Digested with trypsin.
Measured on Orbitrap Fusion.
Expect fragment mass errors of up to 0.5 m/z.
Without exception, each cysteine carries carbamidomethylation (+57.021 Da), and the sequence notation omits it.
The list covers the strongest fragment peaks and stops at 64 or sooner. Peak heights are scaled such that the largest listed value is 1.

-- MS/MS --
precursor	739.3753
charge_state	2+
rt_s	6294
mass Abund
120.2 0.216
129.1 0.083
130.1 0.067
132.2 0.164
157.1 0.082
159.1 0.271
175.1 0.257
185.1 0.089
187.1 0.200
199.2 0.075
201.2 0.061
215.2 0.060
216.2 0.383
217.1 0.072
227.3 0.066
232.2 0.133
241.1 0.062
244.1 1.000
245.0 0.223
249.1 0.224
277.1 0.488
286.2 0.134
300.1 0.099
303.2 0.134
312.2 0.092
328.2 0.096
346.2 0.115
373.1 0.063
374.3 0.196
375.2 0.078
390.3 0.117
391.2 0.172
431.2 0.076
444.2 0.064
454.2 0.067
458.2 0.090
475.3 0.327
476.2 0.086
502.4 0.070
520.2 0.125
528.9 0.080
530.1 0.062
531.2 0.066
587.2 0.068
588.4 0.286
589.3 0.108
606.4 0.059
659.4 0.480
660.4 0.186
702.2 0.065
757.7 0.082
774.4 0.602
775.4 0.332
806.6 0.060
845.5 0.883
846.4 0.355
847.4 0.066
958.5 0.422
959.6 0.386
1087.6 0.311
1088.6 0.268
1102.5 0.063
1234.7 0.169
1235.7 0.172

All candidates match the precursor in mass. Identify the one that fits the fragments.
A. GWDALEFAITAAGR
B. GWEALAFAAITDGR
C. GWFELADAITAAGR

C - GWFELADAITAAGR. The number of matched b and y ions is 10 for A, 8 for B and 15 for C.

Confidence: secure, 99%
Annotation:
120.2 imm F
157.1 y1-H2O
159.1 imm W
175.1 y1
215.2 y2-NH3
216.2 a2
232.2 y2
244.1 b2
286.2 y3-NH3
303.2 y3
373.1 b3-H2O
374.3 y4
391.2 b3
458.2 y5-NH3
475.3 y5
476.2 y5 iso1
502.4 b4-H2O
520.2 b4
588.4 y6
589.3 y6 iso1
659.4 y7
660.4 y7 iso1
774.4 y8
775.4 y8 iso1
845.5 y9
846.4 y9 iso1
958.5 y10
1087.6 y11
1088.6 y11 iso1
1234.7 y12